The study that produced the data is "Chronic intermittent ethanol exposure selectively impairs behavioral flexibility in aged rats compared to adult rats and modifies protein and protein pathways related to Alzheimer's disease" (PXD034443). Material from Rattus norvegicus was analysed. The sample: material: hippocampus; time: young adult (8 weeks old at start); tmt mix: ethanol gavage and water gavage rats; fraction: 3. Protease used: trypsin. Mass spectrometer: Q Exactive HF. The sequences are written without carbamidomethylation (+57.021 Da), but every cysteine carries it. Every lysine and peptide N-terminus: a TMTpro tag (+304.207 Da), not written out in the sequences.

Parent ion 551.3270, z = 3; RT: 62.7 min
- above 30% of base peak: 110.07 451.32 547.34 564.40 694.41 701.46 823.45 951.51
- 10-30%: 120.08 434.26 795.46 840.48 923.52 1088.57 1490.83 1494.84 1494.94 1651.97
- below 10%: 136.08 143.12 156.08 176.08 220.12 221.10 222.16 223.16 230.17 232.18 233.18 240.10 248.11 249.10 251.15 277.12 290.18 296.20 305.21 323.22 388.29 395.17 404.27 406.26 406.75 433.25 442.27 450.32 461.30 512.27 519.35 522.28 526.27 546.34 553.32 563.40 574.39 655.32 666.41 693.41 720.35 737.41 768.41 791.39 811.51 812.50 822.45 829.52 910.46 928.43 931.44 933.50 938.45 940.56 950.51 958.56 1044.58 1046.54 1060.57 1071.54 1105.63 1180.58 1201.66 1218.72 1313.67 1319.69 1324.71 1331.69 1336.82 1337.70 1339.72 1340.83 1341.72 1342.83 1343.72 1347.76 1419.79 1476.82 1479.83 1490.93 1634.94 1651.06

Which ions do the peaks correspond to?
  451.32 y1 +K
  564.40 y2 +L
  701.46 y3 +H
  829.52 y4 +Q
  958.56 y5 +E
  1105.63 y6 +F
  553.32 y6^2+
  1218.72 y7 +I
  434.26 b1 +E
  547.34 b2 +I
  694.41 b3 +F
  823.45 b4 +E
  951.51 b5 +Q
  1088.57 b6 +H
  1201.66 b7 +L
  811.51 y4-H2O
  812.50 y4-NH3
  406.75 y4-NH3^2+
  940.56 y5-H2O
  933.50 b5-H2O
  1071.54 b6-NH3
  406.26 a1
  519.35 a2
  666.41 a3
  795.46 a4
  923.52 a5
  1060.57 a6
  1651.97 parent
  223.16 internal HL-CO
  251.15 internal HL
  277.12 internal FE
  395.17 internal EQH
  110.07 imm H
  120.08 imm F
  305.21 cleaved tag

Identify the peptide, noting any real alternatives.
1) EIFEQHLK, 0.99

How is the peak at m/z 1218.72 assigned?
mz=1218.72; ion=y7; description=the last 7 residues (IFEQHLK), charge 1+

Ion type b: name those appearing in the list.
b1, b2, b3, b4, b5, b6 and b7.

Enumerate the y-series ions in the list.
y1, y2, y3, y4, y5, y6 and y7.

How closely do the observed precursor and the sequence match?
The calculated m/z equals 551.3270; accordingly, the error equals +0.1 ppm.